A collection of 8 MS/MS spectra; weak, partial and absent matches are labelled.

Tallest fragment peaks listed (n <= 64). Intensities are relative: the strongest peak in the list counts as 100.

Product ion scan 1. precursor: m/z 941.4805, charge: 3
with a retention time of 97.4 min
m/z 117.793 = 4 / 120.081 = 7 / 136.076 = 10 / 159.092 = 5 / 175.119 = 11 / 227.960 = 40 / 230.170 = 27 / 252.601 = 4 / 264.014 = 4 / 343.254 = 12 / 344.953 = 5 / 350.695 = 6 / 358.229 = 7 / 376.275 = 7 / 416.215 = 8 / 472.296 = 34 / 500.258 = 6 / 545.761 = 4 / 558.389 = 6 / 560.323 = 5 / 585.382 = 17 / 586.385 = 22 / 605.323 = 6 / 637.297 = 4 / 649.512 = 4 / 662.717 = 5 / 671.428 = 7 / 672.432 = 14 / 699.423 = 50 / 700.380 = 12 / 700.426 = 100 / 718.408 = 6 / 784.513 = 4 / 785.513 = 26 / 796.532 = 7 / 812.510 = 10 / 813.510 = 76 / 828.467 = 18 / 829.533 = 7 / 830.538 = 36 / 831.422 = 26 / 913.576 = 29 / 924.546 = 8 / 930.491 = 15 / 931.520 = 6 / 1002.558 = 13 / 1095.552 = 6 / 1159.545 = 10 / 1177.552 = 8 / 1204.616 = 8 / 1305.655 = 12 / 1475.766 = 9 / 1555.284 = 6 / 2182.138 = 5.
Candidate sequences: unknown
Precursor neutral mass: 2821.420 Da

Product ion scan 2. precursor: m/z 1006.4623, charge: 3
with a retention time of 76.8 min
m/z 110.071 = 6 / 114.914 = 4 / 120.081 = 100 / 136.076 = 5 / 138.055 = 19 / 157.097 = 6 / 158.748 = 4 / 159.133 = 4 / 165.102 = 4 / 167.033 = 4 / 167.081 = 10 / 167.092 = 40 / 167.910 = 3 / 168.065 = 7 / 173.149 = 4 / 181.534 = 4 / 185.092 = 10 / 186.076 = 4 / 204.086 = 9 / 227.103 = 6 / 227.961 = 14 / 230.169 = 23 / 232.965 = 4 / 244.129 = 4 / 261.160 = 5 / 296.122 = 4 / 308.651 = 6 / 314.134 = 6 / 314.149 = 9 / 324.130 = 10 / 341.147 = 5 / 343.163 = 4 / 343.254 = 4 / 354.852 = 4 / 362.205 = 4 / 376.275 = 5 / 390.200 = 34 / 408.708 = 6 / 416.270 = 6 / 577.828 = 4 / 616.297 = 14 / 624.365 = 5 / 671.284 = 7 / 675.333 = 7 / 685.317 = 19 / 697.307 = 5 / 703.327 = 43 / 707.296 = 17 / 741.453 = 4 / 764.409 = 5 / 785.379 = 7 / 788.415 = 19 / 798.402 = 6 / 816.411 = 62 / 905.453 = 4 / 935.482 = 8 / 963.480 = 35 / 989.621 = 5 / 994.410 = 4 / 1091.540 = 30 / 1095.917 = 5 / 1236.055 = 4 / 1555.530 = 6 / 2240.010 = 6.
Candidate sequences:
* [+229.1629]-C[+57.0215]PESLFQPSFLGMEAC[+57.0215]GIHETTYN (90%)
Modifications: a TMT 6/10/11-plex tag on the N-terminus, carbamidomethylation on C1 and carbamidomethylation on C16
Calculated monoisotopic mass: 3016.3608 Da
Matched intensity: 63%
Protein: Actin-42A (Act42A, P02572)
Protein's organism: Drosophila melanogaster
Precursor neutral mass: 3016.365 Da
Peak labels:
mz,ion
110.07,imm. H
120.08,imm. F
136.08,imm. Y
157.10,int. PS-CO
167.08,int. PS-H2O
185.09,int. PS
227.10,int. PE
230.17,cleaved tag
261.16,int. LF
296.12,y2
314.13,int. PES
362.21,a1
390.20,b1
616.30,b3
675.33,a4
685.32,b4-H2O
703.33,b4
788.42,a5
798.40,b5-H2O
816.41,b5
935.48,a6
963.48,b6
1091.54,b7

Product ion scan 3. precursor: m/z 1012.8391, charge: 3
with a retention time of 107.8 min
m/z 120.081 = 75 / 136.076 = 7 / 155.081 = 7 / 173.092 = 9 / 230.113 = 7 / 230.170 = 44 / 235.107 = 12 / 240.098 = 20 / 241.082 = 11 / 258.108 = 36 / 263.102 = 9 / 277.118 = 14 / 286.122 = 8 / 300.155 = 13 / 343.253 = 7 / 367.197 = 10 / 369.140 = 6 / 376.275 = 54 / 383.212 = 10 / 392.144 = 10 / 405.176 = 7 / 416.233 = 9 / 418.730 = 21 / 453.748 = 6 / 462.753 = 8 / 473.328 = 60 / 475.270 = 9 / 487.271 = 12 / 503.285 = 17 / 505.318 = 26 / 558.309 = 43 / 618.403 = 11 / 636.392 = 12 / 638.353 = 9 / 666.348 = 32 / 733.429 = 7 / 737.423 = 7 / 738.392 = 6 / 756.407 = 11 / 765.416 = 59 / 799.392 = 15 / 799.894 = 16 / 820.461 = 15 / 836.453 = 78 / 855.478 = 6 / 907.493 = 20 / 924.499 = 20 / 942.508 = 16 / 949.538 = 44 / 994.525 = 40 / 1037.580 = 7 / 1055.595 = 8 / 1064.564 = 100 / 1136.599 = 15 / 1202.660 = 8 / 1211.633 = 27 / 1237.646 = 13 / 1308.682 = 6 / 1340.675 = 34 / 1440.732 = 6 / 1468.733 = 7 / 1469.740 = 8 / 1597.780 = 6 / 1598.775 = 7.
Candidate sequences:
* [+229.1629]-LC[+57.0215]YVALDFEQEMATAASSSS[+27.9949]LEK[+229.1629] (85%)
Modifications: a TMT 6/10/11-plex tag on the N-terminus, carbamidomethylation on C2, formylation on S20 and a TMT 6/10/11-plex tag on K23
Calculated monoisotopic mass: 3035.4873 Da
Matched intensity: 73%
Precursor neutral mass: 3035.495 Da
Peak labels:
mz,ion
120.08,imm. F
136.08,imm. Y
155.08,int. AT-H2O
173.09,int. AT
230.11,int. AAS
230.17,cleaved tag
235.11,int. DF-CO
240.10,int. EQ-H2O
258.11,int. EQ
263.10,int. DF
277.12,int. FE
300.16,int. ALD
343.25,b1
376.28,y1
392.14,int. DFE
405.18,int. FEQ
503.29,b2
505.32,y2
618.40,y3
638.35,a3
666.35,b3
733.43,y4
737.42,a4
765.42,b4
820.46,y5
836.45,b5
907.49,y6
949.54,b6
994.53,y7
1064.56,b7
1136.60,y9
1211.63,b8
1237.65,y10
1308.68,y11
1340.68,b9
1440.73,a10
1468.73,b10
1469.74,b10 iso1
1597.78,b11
1598.78,b11 iso1

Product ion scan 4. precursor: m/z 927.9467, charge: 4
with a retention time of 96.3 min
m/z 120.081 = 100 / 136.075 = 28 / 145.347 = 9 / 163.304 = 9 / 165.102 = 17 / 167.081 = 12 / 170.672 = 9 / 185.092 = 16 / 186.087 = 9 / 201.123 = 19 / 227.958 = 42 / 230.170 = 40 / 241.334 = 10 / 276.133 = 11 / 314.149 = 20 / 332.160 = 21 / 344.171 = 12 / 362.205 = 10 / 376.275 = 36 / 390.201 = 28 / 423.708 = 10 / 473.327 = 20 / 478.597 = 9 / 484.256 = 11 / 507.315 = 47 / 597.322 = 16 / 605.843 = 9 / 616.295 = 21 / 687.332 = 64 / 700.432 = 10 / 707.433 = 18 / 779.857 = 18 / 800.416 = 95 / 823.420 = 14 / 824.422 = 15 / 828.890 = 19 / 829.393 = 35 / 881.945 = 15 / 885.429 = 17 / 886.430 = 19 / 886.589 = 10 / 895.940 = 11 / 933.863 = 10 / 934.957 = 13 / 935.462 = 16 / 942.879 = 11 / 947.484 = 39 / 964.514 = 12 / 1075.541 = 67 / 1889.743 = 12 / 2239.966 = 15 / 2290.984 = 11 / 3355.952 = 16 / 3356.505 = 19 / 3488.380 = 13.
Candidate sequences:
* [+229.1629]-C[+57.0215]PEALFQPSFLGM[+15.9949]EAC[+57.0215]GIHETTYN[+0.9840]SIMK[+229.1629] isolated at M+2 (80%)
* [+229.1629]-C[+57.0215]PEALFQPSFLGM[+15.9949]EAC[+57.0215]GIHETTYNSIMK[+229.1629] isolated at M+3 (5%)
Either deamidation, or the instrument picked a heavier isotope.
Protein: Actin-5C (Act5C, P10987)
Protein's organism: Drosophila melanogaster
Precursor neutral mass: 3707.758 Da (M+2 peak)
Peak labels under the best match:
mz,ion
120.08,imm. F
136.08,imm. Y
167.08,int. PS-H2O
185.09,int. PS
201.12,int. SI
230.17,cleaved tag
276.13,int. FQ
314.15,int. PSF-H2O
332.16,int. PSF
362.21,a1
376.28,y1
390.20,b1
484.26,y6-H2O++
507.32,y2
616.30,b3
687.33,b4
707.43,y4
800.42,b5
947.48,b6
1075.54,b7

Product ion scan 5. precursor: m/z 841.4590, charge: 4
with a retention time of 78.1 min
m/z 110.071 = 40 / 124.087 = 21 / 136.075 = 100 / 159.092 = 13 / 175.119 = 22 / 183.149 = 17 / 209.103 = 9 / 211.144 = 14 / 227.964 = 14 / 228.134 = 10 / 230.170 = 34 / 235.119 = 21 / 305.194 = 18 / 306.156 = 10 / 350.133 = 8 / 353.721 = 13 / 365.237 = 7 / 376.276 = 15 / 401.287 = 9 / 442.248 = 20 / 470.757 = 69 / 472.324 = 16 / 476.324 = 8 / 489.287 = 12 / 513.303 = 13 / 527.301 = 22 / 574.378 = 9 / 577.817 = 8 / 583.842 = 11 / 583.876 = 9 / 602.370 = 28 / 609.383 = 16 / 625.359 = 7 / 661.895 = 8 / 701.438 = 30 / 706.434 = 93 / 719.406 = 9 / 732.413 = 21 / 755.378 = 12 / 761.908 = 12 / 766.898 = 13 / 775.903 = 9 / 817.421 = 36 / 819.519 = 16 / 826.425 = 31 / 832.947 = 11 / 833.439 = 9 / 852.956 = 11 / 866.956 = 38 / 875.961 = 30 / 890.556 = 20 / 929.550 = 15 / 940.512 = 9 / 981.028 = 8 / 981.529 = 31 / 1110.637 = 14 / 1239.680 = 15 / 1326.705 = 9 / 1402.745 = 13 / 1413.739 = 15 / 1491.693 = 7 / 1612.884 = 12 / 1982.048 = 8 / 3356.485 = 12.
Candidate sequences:
* [+229.1629]-TTGIVLDSGD[-18.0106]GVSHTVPIYEGYALPHAILR (55%)
* [+229.1629]-TTGIVLDS[-18.0106]GDGVSHTVPIYEGYALPHAILR (25%)
* [+229.1629]-TTGIVLDSGDGVS[-18.0106]HTVPIYEGYALPHAILR (5%)
These differ only in where the modification sits.
Precursor neutral mass: 3361.807 Da
Peak labels under the best match:
mz,ion
110.07,imm. H
136.08,imm. Y
175.12,y1
183.15,int. PI-CO
209.10,int. HA
211.14,int. PI
230.17,cleaved tag
235.12,int. PH
305.19,y5++
306.16,int. PHA
350.13,int. YEG
353.72,y6++
401.29,y3
472.32,y4
489.29,b3
574.38,a4
602.37,b4
609.38,y5
701.44,b5
706.43,y6
766.90,b14-H2O++
775.90,b14++
817.42,b15-H2O++
819.52,y7
826.43,b15++
866.96,b16-H2O++
875.96,b16++
890.56,y8
929.55,b7
981.03,b18++
1110.64,y10
1239.68,y11
1326.71,b12
1402.75,y12
1413.74,b13
1612.88,y14

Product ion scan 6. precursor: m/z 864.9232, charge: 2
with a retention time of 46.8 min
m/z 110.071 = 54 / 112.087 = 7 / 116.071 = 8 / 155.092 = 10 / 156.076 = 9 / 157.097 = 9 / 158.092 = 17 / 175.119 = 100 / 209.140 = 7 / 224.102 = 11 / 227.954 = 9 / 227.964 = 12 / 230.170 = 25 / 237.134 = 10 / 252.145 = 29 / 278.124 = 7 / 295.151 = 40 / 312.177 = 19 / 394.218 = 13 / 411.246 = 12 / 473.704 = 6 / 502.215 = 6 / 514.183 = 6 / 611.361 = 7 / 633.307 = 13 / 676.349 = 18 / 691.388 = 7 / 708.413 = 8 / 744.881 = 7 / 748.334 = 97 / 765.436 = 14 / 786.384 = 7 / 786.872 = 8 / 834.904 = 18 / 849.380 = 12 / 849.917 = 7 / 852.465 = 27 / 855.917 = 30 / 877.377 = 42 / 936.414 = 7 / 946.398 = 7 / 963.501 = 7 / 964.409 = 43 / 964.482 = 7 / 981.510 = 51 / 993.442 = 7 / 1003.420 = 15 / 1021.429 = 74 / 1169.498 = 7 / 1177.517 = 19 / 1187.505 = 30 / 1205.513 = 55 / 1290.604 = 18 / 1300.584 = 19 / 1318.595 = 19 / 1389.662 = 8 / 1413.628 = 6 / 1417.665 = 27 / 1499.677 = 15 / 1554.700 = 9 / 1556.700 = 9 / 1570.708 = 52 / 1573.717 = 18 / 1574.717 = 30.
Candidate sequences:
* [+229.1629]-Q[-17.0265]EYDESGPSIVHR (70%)
Precursor neutral mass: 1727.832 Da
Peak labels:
mz,ion
110.07,imm. H
112.09,imm. R-NH3
158.09,y1-NH3
175.12,y1
209.14,int. VH-CO
230.17,cleaved tag
237.13,int. VH
295.15,y2-NH3
312.18,y2
394.22,y3-NH3
411.25,y3
611.36,y5
633.31,b3
691.39,y6-NH3
708.41,y6
748.33,b4
765.44,y7
849.38,a5
852.47,y8
855.92,p-H2O++
877.38,b5
936.41,a6
946.40,b6-H2O
963.50,y9-H2O
964.41,b6
964.48,y9-NH3
981.51,y9
1003.42,b7-H2O
1021.43,b7
1177.52,a9
1187.51,b9-H2O
1205.51,b9
1290.60,a10
1300.58,b10-H2O
1318.60,b10
1389.66,a11
1417.67,b11

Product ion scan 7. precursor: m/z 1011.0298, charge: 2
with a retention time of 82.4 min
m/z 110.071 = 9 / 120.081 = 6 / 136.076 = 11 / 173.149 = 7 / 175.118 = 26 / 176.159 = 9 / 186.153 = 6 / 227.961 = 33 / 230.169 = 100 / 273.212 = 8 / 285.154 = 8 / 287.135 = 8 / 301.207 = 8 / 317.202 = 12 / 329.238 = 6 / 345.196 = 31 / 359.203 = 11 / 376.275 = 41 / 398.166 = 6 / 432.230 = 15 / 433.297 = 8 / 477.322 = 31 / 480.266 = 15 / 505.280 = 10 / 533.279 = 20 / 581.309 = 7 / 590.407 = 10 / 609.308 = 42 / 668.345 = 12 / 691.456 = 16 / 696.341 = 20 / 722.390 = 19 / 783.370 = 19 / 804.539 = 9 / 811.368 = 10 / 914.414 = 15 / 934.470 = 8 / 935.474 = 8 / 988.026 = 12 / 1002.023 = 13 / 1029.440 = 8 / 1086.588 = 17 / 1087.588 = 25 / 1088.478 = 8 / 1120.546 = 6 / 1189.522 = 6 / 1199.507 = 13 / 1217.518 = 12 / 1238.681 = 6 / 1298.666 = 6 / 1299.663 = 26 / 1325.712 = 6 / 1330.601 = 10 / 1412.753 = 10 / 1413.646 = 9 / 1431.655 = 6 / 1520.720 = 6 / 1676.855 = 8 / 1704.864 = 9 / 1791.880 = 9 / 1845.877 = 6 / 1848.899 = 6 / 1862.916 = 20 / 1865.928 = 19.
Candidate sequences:
* [+229.1629]-DSTYSMS[+27.9949]STLTLTK[+229.1629] (55%)
* [+229.1629]-DSTYSMSST[+27.9949]LTLTK[+229.1629] (30%)
These differ only in where the modification sits.
Precursor neutral mass: 2020.045 Da
Peak labels under the best match:
mz,ion
136.08,imm. Y
230.17,cleaved tag
317.20,a1
345.20,b1
376.28,y1
432.23,b2
477.32,y2
505.28,a3
533.28,b3
590.41,y3
668.35,a4
691.46,y4
696.34,b4
783.37,b5
804.54,y5
914.41,b6
1002.02,p-H2O++
1029.44,b7
1189.52,a9
1199.51,b9-H2O
1217.52,b9
1238.68,y9
1325.71,y10
1330.60,b10
1413.65,b11-H2O
1431.66,b11
1676.86,y13

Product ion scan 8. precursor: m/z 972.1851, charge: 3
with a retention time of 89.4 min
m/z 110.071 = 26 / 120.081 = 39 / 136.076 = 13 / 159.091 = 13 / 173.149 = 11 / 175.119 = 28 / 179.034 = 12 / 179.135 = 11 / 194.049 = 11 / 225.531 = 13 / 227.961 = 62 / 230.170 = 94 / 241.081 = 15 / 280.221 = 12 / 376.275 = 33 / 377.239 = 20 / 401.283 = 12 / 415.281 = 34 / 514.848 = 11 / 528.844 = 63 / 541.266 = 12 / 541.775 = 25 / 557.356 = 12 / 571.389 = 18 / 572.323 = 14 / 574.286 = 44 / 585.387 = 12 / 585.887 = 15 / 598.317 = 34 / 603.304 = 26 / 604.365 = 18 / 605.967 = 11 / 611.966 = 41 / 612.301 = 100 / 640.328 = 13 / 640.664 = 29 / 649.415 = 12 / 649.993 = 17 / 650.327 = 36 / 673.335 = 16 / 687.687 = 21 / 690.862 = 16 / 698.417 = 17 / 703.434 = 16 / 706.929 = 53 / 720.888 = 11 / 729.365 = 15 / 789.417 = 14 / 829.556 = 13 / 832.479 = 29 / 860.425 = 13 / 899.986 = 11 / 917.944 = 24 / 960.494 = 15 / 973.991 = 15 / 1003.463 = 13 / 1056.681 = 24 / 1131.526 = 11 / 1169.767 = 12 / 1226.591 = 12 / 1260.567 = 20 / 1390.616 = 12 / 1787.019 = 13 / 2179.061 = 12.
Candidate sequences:
* [+229.1629]-K[+229.1629]LELNIQDLEEQLEEE[+57.0215]EAAR (10%)
* [+229.1629]-K[+229.1629]LELNIQDLEEQLEEEE[+57.0215]AAR (10%)
* [+229.1629]-K[+229.1629]LELNIQDLEEQLE[+57.0215]EEEAAR (10%)
* [+229.1629]-K[+229.1629]LELNIQDLEEQLEE[+57.0215]EEAAR (10%)
These differ only in where the modification sits.
Precursor neutral mass: 2913.533 Da
Peak labels under the best match:
mz,ion
175.12,y1
230.17,cleaved tag
415.28,b3++
528.84,b5++
585.39,b6++
585.89,b6++ iso1
649.42,b7++
698.42,b8-NH3++
706.93,b8++
829.56,b3
1003.46,y8
1056.68,b5
1131.53,y9
1169.77,b6
1260.57,y10

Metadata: The sample was prepared from Drosophila melanogaster. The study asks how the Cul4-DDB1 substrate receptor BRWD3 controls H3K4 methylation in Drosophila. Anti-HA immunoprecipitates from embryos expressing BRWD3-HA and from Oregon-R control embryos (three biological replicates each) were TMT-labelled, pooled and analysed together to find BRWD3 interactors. Proteolytic enzyme: trypsin. The instrument was Orbitrap Fusion, and the fragmentation method was HCD.